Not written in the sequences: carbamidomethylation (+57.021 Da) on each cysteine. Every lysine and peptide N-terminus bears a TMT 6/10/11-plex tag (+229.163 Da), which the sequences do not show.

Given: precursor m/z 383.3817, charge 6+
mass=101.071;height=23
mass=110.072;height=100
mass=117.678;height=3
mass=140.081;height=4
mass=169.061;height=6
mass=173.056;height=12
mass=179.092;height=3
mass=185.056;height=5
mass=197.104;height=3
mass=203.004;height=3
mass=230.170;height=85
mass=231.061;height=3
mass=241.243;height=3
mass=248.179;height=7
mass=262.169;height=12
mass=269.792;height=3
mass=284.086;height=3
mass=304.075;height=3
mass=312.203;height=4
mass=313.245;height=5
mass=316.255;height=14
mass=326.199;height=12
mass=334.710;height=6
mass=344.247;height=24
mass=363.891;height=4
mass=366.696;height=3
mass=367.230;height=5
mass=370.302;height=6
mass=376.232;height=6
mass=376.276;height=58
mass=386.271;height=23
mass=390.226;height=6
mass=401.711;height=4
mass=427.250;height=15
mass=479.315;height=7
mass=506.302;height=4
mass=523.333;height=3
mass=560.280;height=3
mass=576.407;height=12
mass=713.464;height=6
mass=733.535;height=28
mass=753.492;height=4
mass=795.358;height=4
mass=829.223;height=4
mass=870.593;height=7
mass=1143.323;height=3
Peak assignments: y1 +K at 376.276 | y2 +K at 733.535 | y3 +H at 870.593 | y4^2+ +S at 479.315 | b1 +R at 386.271 | b2 +H at 523.333 | b2^2+ at 262.169 | b3^2+ +Q at 326.199 | b4^2+ +Q at 390.226 | b2-17 at 506.302 | b8-17^2+ at 560.280 | internal GD at 173.056 | internal DD at 231.061 | immonium Q at 101.071 | immonium H at 110.072 | intact tag at 230.170
Candidate: RHQQGQGDDSSHKK (prob. 99%)
Share of listed intensity explained: 69% | Bonds covered: 8 of 13 | Taxon: Homo sapiens | Measured neutral mass: 2294.247 Da | Stretches of unproven order: G5-S10

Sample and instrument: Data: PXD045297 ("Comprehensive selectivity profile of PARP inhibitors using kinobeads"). organism=Homo sapiens. The sample: material: lysate mix of HEK293, K-562, HepG2 cells and placenta; method: kinobeads pull-down, TMT labelled. The enzyme used for digestion was trypsin.